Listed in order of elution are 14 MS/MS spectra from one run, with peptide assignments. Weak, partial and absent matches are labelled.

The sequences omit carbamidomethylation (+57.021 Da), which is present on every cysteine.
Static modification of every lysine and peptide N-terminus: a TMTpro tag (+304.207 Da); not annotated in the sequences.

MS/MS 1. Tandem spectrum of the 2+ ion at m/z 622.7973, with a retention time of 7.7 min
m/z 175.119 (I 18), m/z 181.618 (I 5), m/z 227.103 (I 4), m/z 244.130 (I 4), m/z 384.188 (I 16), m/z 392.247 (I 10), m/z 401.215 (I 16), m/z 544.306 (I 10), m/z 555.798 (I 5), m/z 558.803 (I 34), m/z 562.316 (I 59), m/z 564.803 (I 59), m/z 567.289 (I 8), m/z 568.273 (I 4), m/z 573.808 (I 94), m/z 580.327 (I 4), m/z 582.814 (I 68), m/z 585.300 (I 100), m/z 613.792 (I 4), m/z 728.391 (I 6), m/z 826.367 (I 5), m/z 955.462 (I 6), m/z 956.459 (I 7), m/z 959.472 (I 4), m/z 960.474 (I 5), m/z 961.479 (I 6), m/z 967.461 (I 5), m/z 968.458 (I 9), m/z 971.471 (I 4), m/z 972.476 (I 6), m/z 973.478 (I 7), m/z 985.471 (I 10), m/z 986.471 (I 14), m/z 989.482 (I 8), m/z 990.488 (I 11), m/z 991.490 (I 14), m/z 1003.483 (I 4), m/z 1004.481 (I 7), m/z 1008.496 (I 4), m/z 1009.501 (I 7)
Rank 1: SST[Phospho]PSPER [70%]; alternatively SS[Phospho]TPSPER [25%]
Ions assigned (best match):
  175.119 y1
  401.215 y3
  585.300 y5
  392.247 b1
  384.188 y3-NH3
  567.289 y5-H2O
  568.273 y5-NH3
  562.316 b3-H3PO4
  826.367 b5-H2O
  573.808 precursor-H3PO4^2
  613.792 precursor-H2O^2
  227.103 internal PE

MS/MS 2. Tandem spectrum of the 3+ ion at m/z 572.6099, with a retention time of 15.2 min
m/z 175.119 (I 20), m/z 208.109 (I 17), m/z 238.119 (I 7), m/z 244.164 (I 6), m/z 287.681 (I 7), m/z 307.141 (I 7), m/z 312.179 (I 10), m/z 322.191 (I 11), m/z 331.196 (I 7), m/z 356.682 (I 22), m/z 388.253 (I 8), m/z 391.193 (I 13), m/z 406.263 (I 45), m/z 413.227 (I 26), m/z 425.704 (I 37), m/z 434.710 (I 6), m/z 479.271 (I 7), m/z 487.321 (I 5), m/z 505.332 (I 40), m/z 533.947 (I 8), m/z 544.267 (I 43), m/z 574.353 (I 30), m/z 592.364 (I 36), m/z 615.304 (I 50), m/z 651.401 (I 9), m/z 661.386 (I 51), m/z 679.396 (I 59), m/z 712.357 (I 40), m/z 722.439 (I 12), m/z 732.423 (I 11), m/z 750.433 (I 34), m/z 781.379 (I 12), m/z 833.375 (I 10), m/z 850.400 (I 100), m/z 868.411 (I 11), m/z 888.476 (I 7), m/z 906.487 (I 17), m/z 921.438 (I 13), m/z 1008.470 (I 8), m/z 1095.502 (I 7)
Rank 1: TVSSASS[Phospho]PAMTHR [98%]
Ions assigned:
  175.119 y1
  312.179 y2
  413.227 y3
  544.267 y4
  615.304 y5
  712.357 y6
  356.682 y6^2
  406.263 b1
  505.332 b2
  592.364 b3
  679.396 b4
  750.433 b5
  781.379 y7-H3PO4
  391.193 y7-H3PO4^2
  868.411 y8-H3PO4
  434.710 y8-H3PO4^2
  487.321 b2-H2O
  574.353 b3-H2O
  661.386 b4-H2O
  732.423 b5-H2O
  906.487 b7-H3PO4
  651.401 a4
  722.439 a5

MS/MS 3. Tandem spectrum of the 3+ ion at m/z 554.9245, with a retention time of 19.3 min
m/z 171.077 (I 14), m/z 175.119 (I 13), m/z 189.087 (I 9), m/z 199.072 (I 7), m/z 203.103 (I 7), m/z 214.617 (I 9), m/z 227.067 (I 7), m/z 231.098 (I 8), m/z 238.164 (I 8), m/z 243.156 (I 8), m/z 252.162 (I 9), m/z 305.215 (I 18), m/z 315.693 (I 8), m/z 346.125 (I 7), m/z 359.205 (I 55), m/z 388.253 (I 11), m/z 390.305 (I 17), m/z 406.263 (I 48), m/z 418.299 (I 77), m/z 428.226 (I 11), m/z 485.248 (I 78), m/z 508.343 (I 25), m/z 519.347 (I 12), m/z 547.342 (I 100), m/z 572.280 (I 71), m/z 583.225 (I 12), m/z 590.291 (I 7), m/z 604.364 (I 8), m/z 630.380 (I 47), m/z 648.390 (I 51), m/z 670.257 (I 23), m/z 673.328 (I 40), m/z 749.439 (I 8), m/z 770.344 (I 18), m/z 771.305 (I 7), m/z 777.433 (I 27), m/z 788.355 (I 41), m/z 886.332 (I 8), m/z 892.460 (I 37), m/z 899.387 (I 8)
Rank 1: LETEDTSGS[Phospho]PSR [98%]
Ions assigned:
  175.119 y1
  359.205 y3
  583.225 y5
  670.257 y6
  771.305 y7
  886.332 y8
  418.299 b1
  547.342 b2
  648.390 b3
  777.433 b4
  892.460 b5
  428.226 y4-H3PO4
  214.617 y4-H3PO4^2
  485.248 y5-H3PO4
  572.280 y6-H3PO4
  673.328 y7-H3PO4
  788.355 y8-H3PO4
  630.380 b3-H2O
  390.305 a1
  519.347 a2
  749.439 a4
  171.077 internal TS-H2O
  189.087 internal TS
  203.103 internal ET-CO
  231.098 internal ET
  346.125 internal TED
  305.215 tag ion

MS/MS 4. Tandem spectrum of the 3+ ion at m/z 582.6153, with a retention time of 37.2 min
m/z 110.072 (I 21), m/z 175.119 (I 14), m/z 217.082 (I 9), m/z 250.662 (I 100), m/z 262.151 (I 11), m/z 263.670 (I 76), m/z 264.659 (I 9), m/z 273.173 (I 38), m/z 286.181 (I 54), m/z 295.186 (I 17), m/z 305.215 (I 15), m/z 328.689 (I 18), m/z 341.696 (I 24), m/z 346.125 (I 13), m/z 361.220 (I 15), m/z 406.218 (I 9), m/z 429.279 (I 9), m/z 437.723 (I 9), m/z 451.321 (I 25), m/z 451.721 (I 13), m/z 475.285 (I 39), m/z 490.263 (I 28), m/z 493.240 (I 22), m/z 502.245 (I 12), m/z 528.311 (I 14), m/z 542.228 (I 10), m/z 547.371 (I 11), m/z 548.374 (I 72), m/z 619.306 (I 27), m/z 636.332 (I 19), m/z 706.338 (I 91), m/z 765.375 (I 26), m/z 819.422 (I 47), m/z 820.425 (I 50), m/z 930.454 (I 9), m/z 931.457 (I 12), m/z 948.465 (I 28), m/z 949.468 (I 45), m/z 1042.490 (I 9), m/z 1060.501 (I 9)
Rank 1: TS[Phospho]PQELSEEVSR [90%]; alternatively T[Phospho]SPQELSEEVSR [10%]
Ions assigned (best match):
  175.119 y1
  262.151 y2
  361.220 y3
  490.263 y4
  619.306 y5
  706.338 y6
  819.422 y7
  948.465 y8
  930.454 y8-H2O
  475.285 b2-H3PO4
  346.125 internal SEE
  305.215 tag ion
  820.425 y7 M+1

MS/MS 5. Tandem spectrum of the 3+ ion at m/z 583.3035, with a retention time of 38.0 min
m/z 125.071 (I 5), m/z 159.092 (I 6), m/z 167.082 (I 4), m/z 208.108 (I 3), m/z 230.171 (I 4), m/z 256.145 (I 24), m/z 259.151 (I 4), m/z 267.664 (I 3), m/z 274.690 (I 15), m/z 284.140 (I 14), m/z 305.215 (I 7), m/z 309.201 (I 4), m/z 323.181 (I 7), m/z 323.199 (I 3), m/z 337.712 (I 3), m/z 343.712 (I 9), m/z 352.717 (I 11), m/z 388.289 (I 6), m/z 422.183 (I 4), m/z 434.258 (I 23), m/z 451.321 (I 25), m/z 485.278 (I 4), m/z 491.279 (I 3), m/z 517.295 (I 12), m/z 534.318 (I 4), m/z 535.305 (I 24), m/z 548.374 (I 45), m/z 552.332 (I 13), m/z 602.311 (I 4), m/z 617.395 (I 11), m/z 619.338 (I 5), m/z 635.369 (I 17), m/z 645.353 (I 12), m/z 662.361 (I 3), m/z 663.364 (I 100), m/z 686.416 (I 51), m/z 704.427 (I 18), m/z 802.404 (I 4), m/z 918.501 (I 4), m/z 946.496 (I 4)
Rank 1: ETQPWSS[Phospho]PK [98%]
Ions assigned:
  451.321 y1
  548.374 y2
  274.690 y2^2
  802.404 y4
  434.258 b1
  535.305 b2
  663.364 b3
  946.496 b5
  617.395 y3-H3PO4
  309.201 y3-H3PO4^2
  704.427 y4-H3PO4
  352.717 y4-H3PO4^2
  517.295 b2-H2O
  645.353 b3-H2O
  635.369 a3
  918.501 a5
  256.145 internal PW-CO
  284.140 internal PW
  159.092 Imm-W
  305.215 tag ion

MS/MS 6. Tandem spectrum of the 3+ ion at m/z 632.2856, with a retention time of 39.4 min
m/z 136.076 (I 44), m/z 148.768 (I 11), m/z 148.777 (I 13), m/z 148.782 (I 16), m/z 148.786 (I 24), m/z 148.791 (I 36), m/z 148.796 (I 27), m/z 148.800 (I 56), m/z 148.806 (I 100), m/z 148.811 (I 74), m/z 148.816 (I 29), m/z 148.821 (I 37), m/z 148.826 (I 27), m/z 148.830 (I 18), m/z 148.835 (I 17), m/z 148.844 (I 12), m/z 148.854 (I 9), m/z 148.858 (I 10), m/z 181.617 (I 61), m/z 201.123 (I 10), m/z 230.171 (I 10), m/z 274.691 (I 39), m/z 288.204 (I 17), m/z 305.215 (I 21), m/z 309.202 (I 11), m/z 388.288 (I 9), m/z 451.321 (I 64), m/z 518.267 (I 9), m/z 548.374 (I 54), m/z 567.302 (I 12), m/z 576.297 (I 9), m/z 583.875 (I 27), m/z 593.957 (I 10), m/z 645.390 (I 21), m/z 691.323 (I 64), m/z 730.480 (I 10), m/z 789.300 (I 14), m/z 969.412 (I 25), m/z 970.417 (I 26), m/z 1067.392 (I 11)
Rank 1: SDS[Phospho]DYDLS[Phospho]PK [65%]; alternatively S[Phospho]DSDYDLS[Phospho]PK [30%]
Ions assigned (best match):
  451.321 y1
  548.374 y2
  274.691 y2^2
  789.300 b4
  1067.392 b6
  309.202 y3-H3PO4^2
  730.480 y4-H3PO4
  576.297 b3-H3PO4
  691.323 b4-H3PO4
  969.412 b6-H3PO4
  136.076 Imm-Y
  305.215 tag ion
  970.417 b6-H3PO4 M+1

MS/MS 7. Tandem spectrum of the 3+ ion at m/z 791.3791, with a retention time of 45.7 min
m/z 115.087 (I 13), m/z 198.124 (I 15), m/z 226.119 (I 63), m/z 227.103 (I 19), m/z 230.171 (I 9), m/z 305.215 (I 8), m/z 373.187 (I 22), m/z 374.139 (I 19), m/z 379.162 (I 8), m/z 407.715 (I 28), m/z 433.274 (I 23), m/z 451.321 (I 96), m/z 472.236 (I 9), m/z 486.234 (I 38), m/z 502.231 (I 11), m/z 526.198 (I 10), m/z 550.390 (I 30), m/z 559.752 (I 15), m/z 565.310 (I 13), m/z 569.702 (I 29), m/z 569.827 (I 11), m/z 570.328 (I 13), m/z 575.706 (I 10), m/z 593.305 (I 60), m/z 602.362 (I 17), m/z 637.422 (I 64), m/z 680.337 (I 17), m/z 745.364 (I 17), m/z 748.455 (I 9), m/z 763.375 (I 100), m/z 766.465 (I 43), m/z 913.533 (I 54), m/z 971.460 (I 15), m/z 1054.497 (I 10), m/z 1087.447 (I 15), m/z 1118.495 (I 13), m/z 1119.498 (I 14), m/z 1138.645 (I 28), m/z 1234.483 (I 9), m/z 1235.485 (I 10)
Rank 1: GACST[Phospho]PEM[Oxidation]PQFESVK [98%]
Ions assigned:
  451.321 y1
  550.390 y2
  637.422 y3
  766.465 y4
  913.533 y5
  1138.645 y7
  569.827 y7^2
  433.274 b2
  593.305 b3
  680.337 b4
  1087.447 b7
  1234.483 b8
  748.455 y4-H2O
  763.375 b5-H3PO4
  565.310 a3
  198.124 internal PQ-CO
  226.119 internal PQ
  227.103 internal PE
  373.187 internal PQF
  374.139 internal PEM[Oxidation]
  502.231 internal PQFE
  305.215 tag ion
  570.328 y7^2 M+1
  1235.485 b8 M+1

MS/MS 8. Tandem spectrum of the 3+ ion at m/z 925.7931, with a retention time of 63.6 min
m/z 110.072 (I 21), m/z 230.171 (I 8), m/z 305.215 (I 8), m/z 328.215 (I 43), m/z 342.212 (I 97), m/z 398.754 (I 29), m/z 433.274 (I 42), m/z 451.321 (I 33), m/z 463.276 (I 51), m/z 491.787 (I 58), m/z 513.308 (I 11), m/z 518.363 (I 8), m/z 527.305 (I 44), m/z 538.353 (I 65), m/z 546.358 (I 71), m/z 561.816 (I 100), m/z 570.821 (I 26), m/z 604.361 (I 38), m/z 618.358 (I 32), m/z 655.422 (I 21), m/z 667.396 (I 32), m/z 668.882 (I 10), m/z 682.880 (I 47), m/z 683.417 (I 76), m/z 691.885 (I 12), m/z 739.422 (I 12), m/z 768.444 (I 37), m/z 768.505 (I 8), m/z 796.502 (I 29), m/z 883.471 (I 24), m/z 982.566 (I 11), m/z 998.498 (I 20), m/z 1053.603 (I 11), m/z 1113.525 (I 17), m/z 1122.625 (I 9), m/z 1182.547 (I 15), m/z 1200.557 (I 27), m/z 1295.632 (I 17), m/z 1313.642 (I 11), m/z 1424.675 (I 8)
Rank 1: QLHIEGAS[Phospho]LELSDDDTESK [98%]
Ions assigned:
  451.321 y1
  538.353 y2
  667.396 y3
  768.444 y4
  883.471 y5
  998.498 y6
  1113.525 y7
  1200.557 y8
  1313.642 y9
  433.274 b1
  546.358 b2
  683.417 b3
  342.212 b3^2
  796.502 b4
  398.754 b4^2
  463.276 b5^2
  982.566 b6
  491.787 b6^2
  1053.603 b7
  527.305 b7^2
  1182.547 y8-H2O
  1295.632 y9-H2O
  1424.675 y10-H2O
  1122.625 b8-H3PO4
  561.816 b8-H3PO4^2
  618.358 b9-H3PO4^2
  682.880 b10-H3PO4^2
  739.422 b11-H3PO4^2
  518.363 a2
  655.422 a3
  768.505 a4
  110.072 Imm-H
  305.215 tag ion

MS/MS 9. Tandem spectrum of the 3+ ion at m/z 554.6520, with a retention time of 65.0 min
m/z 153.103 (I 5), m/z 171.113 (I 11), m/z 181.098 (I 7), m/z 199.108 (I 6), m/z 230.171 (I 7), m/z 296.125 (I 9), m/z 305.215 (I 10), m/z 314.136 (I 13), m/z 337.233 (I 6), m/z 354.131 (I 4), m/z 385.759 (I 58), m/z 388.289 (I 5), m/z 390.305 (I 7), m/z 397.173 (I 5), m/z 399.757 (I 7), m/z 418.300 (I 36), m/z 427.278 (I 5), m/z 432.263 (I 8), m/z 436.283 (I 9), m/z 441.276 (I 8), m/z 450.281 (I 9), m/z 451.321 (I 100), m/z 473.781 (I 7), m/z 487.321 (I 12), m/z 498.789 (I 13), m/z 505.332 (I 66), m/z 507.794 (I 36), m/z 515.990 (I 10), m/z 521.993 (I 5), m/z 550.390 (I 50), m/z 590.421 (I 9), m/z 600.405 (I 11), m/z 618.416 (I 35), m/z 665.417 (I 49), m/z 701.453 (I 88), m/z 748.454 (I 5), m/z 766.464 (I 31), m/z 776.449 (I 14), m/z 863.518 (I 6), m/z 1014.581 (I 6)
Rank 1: LSLT[Phospho]PTDVK [99%]
Ions assigned:
  451.321 y1
  550.390 y2
  665.417 y3
  766.464 y4
  863.518 y5
  432.263 y5^2
  418.300 b1
  505.332 b2
  618.416 b3
  748.454 y4-H2O
  473.781 y6-H3PO4^2
  487.321 b2-H2O
  600.405 b3-H2O
  701.453 b4-H3PO4
  1014.581 b7-H3PO4
  390.305 a1
  590.421 a3
  521.993 precursor-H3PO4^3
  171.113 internal PT-CO
  181.098 internal PT-H2O
  199.108 internal PT
  296.125 internal PTD-H2O
  314.136 internal PTD
  305.215 tag ion

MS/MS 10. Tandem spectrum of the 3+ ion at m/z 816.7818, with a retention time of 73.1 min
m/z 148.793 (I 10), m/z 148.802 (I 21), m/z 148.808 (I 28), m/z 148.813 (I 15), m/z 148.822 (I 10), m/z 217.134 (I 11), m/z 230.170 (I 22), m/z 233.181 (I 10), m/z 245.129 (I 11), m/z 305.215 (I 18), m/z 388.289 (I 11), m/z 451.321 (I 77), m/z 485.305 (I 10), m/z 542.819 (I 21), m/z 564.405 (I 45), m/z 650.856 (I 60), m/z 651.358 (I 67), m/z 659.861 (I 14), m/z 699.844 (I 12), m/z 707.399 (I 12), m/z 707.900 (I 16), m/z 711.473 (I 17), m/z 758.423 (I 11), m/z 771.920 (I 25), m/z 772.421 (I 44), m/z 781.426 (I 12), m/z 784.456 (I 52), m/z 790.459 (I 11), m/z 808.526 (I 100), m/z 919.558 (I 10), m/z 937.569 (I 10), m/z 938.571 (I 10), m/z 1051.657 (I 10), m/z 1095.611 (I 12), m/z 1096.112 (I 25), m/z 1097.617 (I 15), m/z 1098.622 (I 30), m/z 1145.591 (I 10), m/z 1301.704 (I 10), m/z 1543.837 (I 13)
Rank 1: KYS[Phospho]DTDIEPFLK [99%]
Ions assigned:
  451.321 y1
  564.405 y2
  711.473 y3
  808.526 y4
  937.569 y5
  699.844 b6^2
  919.558 y5-H2O
  485.305 b3-H3PO4^2
  542.819 b4-H3PO4^2
  650.856 b6-H3PO4^2
  707.399 b7-H3PO4^2
  771.920 b8-H3PO4^2
  217.134 internal PF-CO
  245.129 internal PF
  305.215 tag ion
  651.358 b6-H3PO4^2 M+1
  707.900 b7-H3PO4^2 M+1
  772.421 b8-H3PO4^2 M+1
  938.571 y5 M+1

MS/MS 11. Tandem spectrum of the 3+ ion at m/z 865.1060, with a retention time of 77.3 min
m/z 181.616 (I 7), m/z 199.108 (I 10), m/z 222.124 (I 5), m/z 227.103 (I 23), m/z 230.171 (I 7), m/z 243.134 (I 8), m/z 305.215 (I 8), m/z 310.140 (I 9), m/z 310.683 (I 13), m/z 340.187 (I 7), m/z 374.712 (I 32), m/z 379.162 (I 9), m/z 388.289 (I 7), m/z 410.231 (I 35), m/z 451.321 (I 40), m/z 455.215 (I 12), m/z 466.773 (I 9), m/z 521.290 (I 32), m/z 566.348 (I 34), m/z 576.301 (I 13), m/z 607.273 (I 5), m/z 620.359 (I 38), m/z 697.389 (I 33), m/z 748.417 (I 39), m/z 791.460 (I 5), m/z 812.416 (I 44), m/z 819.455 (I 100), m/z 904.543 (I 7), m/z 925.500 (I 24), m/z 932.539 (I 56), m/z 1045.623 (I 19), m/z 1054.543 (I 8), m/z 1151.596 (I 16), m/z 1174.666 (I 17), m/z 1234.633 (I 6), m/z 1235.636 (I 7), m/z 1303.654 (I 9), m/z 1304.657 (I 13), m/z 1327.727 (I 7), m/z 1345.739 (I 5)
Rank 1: SEVQAIIEST[Phospho]PELDMDK [85%]; alternatively SEVQAIIES[Phospho]TPELDMDK [15%]
Ions assigned (best match):
  451.321 y1
  566.348 y2
  697.389 y3
  812.416 y4
  925.500 y5
  1054.543 y6
  1151.596 y7
  576.301 y7^2
  521.290 b2
  620.359 b3
  748.417 b4
  819.455 b5
  932.539 b6
  1045.623 b7
  1174.666 b8
  1234.633 y8-H3PO4
  791.460 a5
  904.543 a6
  199.108 internal PE-CO
  227.103 internal PE
  243.134 internal IE
  340.187 internal PEL
  455.215 internal PELD
  305.215 tag ion
  1235.636 y8-H3PO4 M+1

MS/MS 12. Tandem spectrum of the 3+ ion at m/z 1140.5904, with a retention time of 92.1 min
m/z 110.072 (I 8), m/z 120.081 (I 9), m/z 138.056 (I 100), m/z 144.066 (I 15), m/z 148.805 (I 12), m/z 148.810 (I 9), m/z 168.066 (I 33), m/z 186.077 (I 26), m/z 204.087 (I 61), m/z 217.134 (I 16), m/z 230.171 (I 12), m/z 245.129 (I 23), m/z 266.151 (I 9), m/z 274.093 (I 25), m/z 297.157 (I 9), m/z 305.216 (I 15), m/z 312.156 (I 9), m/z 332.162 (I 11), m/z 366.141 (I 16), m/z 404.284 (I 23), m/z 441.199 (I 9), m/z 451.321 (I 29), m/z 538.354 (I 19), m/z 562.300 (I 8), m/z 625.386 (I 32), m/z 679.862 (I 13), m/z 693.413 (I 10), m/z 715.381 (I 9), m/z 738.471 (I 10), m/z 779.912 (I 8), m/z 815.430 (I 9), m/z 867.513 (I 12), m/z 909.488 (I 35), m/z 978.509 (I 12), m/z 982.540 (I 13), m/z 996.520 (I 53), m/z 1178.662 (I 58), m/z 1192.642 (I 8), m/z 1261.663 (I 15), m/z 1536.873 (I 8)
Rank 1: VSTTTDSPVS[Phospho]PAQAASPFIPVDELSSK [98%]
Ions assigned:
  451.321 y1
  538.354 y2
  625.386 y3
  738.471 y4
  867.513 y5
  982.540 y6
  1178.662 y8
  404.284 b1
  693.413 b4
  909.488 b6
  996.520 b7
  1192.642 b9
  978.509 b7-H2O
  1261.663 b10-H3PO4
  217.134 internal PF-CO
  245.129 internal PF
  297.157 internal PAQ
  312.156 internal PVD
  332.162 internal SPF
  441.199 internal PVDE
  120.081 Imm-F
  305.216 tag ion

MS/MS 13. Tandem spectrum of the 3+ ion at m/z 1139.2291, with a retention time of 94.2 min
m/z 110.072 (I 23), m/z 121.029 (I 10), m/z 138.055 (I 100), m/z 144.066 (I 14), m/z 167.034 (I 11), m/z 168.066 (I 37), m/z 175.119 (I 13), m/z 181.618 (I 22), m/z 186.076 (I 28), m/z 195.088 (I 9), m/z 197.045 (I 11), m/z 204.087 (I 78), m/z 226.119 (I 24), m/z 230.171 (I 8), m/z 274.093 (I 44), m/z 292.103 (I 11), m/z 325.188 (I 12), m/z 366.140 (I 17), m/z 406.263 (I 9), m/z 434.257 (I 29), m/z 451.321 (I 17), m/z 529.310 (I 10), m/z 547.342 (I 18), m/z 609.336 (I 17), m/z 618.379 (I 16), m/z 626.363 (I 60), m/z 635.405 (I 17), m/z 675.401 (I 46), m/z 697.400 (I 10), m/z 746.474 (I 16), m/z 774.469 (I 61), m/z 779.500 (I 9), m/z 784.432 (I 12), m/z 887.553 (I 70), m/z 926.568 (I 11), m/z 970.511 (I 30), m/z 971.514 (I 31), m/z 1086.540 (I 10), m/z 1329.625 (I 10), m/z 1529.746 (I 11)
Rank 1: ELAGVLPQVHGSWES[Phospho]LNEDWSAPPASVR [55%]; alternatively ELAGVLPQVHGS[Phospho]WESLNEDWSAPPASVR [35%]
Ions assigned (best match):
  175.119 y1
  529.310 y5
  626.363 y6
  697.400 y7
  784.432 y8
  970.511 y9
  434.257 b1
  547.342 b2
  618.379 b3
  675.401 b4
  774.469 b5
  887.553 b6
  609.336 y6-NH3
  406.263 a1
  746.474 a5
  195.088 internal HG
  226.119 internal PQ
  325.188 internal PQV
  110.072 Imm-H
  971.514 y9 M+1

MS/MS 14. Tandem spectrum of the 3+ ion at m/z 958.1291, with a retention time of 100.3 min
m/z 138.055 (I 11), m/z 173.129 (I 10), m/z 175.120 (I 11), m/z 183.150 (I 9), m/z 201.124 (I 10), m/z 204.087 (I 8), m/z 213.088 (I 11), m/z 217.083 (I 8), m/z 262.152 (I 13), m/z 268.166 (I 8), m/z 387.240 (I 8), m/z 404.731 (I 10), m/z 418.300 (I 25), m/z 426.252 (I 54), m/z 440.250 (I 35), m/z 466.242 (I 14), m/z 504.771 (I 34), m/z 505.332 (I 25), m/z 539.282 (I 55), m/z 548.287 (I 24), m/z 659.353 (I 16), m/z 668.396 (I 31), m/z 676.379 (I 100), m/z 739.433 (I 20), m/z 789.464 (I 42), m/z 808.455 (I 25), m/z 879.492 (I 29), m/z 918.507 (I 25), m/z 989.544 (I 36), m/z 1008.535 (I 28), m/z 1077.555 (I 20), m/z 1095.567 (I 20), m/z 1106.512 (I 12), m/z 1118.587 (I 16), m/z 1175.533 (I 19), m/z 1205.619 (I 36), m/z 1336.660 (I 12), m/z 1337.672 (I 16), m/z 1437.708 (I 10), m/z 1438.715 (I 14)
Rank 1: LSYAS[Phospho]AESLETMSEAELPLGFSR [99%]
Ions assigned:
  175.120 y1
  262.152 y2
  466.242 y4
  676.379 y6
  789.464 y7
  918.507 y8
  989.544 y9
  1118.587 y10
  1205.619 y11
  1336.660 y12
  1437.708 y13
  418.300 b1
  505.332 b2
  668.396 b3
  739.433 b4
  1106.512 b7
  659.353 y6-NH3
  808.455 b5-H3PO4
  879.492 b6-H3PO4
  1008.535 b7-H3PO4
  1095.567 b8-H3PO4
  1175.533 b8-H2O
  173.129 internal SL-CO
  201.124 internal SL
  217.083 internal ES
  268.166 internal PLG
  1337.672 y12 M+1
  1438.715 y13 M+1

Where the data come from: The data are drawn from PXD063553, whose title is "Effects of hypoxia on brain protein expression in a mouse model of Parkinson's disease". In terms of species, the sample is from Mus musculus. Enzyme used for proteolysis: trypsin. The experiment used HCD for fragmentation.